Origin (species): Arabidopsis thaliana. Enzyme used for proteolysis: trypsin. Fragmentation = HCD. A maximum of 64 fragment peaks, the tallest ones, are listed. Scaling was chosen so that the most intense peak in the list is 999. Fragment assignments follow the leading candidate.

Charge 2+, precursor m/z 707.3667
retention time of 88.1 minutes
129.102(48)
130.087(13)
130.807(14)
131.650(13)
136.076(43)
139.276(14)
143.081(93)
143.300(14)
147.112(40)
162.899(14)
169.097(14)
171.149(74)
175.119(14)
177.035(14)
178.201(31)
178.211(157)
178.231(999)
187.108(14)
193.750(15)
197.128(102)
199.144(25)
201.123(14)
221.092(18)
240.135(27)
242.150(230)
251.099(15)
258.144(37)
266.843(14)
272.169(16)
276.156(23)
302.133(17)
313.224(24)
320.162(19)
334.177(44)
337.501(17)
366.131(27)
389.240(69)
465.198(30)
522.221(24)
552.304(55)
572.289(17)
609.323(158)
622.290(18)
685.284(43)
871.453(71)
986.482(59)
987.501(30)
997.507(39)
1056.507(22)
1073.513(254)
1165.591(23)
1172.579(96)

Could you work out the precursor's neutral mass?
Neutral mass: 1412.719 Da; formula: (m/z − 1.00728) × 2.

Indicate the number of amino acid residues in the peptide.
Length: 13 residues.

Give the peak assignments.
147.11 -> y(1) +K, 276.16 -> y(2) +E, 389.24 -> y(3) +L, 552.30 -> y(4) +Y, 609.32 -> y(5) +G, 871.45 -> y(7) +YV, 986.48 -> y(8) +D, 1073.51 -> y(9) +S, 1172.58 -> y(10) +V, 143.08 -> b(2) +AA, 242.15 -> b(3) +V, 129.10 -> y(1)-H2O, 130.09 -> y(1)-NH3, 258.14 -> y(2)-H2O, 302.13 -> internal VSD, 320.16 -> internal YVG, 334.18 -> internal GYL, 366.13 -> internal SDY, 465.20 -> internal VSDY, 136.08 -> immonium Y

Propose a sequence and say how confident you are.
AAVVSDYVGYLEK
How sure: near certain, 99%

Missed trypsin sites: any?
No, none.

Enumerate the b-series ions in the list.
b2 and b3.

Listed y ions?
y1, y2, y3, y4, y5, y7, y8, y9 and y10.

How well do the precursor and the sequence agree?
Using the theoretical m/z of 707.3666, one obtains an error of +0.1 ppm.